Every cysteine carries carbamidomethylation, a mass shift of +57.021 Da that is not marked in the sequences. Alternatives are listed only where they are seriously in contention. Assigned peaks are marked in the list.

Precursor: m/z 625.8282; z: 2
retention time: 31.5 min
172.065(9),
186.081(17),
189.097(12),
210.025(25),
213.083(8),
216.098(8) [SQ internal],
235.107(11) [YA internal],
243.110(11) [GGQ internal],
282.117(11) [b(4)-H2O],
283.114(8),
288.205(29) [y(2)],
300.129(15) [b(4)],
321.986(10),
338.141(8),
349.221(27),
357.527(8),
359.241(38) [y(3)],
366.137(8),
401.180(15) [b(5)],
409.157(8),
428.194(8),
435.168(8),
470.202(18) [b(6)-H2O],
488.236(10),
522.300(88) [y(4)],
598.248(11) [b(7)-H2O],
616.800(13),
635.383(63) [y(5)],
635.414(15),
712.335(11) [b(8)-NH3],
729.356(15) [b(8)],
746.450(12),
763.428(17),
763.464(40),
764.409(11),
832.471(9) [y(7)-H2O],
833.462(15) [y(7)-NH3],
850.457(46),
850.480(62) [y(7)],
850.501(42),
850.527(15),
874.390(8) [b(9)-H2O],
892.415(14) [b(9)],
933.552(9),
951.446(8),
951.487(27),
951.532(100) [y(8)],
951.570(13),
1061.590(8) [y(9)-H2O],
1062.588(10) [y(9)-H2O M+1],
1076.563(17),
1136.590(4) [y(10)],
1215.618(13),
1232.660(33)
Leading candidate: GGGQTSQIYAIR - confident
Calculated monoisotopic mass: 1249.6415 Da
Precursor mass error: +0.3 ppm
Cleavages seen: 7 of 11
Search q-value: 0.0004
Precursor neutral mass: 1249.642 Da
Residues whose order the peaks leave open: G3-Q4, S6-Q7, I11-R12

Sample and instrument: The digest was prepared with trypsin.